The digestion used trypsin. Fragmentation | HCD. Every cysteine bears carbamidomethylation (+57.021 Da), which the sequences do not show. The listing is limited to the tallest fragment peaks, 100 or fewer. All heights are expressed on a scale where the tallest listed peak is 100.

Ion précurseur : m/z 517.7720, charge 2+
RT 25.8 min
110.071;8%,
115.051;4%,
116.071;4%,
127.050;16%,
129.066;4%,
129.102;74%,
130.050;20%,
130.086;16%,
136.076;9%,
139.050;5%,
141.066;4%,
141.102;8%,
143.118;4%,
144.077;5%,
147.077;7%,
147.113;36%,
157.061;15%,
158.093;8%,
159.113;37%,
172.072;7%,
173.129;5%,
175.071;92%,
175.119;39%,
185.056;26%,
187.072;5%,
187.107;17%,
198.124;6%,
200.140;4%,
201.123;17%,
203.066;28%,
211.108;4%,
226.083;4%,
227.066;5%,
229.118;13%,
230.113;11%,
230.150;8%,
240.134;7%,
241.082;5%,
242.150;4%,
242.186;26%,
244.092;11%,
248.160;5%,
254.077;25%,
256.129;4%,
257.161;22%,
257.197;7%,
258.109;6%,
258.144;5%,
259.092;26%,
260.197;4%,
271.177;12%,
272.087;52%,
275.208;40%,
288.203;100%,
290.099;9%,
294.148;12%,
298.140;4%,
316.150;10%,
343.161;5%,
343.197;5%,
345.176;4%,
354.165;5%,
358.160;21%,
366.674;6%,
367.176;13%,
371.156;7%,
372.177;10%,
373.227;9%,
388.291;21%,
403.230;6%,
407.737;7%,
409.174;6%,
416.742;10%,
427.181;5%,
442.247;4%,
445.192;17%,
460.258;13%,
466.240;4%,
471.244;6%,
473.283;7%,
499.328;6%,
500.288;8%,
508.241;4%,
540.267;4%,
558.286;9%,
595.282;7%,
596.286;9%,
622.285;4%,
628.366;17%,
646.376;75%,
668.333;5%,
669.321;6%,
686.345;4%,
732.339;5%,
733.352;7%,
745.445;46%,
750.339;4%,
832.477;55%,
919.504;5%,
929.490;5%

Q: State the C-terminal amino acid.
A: Lysine, i.e. K.

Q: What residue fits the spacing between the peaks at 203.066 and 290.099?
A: Gap: 87.033 | Match: serine (S) | Residue mass: 87.032

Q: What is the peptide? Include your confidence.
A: DSSVEELKK, high, 99%

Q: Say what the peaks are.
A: a2 = 175.071, y5 = 646.376, y1-H2O = 129.102, y7 = 832.477, b3-H2O = 272.087, y6 = 745.445, y2 = 275.208, y1 = 147.113, b2 = 203.066, b2-H2O = 185.056, y3 = 388.291, internal-VEE = 358.160, y5-H2O = 628.366, internal-SVEE = 445.192, y1-NH3 = 130.086, y8++ = 460.258, internal-EEL = 372.177, internal-SVE = 316.150, y7++ = 416.742, b3 = 290.099, y6++ = 373.227, y2-H2O = 257.197, y7-H2O++ = 407.737, b4-H2O = 371.156, internal-VEEL = 471.244, y4-H2O = 499.328, internal-EEL-H2O = 354.165, y8 = 919.504, internal-SVE-H2O = 298.140

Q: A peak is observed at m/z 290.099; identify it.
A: You are looking at b3 at m/z 290.099, which corresponds to the first 3 residues (DSS), charge 1+.

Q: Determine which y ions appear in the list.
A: y1, y2, y3, y5, y6, y7 and y8.